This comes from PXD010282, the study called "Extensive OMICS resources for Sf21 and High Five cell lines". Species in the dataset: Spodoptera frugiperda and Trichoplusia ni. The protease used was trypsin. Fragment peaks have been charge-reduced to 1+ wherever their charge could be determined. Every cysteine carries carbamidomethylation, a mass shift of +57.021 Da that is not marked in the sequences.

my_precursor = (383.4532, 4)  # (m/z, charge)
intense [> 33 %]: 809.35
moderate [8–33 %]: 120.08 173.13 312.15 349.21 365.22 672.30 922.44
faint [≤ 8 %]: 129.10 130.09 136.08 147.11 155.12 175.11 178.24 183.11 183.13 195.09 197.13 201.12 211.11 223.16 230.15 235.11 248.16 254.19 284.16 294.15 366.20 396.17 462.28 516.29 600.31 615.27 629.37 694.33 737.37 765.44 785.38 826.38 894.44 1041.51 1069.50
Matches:
#1 HGLDRDDIFITTK	near certain
Modified residues: none; Share of listed intensity explained: 64%; Organism: Trichoplusia ni; Observed mass: 1529.784 Da; Residues the ladder does not order: H1-G2, L3-D6
Matched peaks: b7 809.35 | F immonium 120.08 | b8 922.44 | y3 349.21 | y1 147.11 | y1-NH3 130.09 | y2 248.16 | y1-H2O 129.10 | a9 1041.51 | a8 894.44 | b9 1069.50 | b2 195.09 | b6 694.33 | y2-H2O 230.15 | y3++ 175.11 | b7-H2O++ 396.17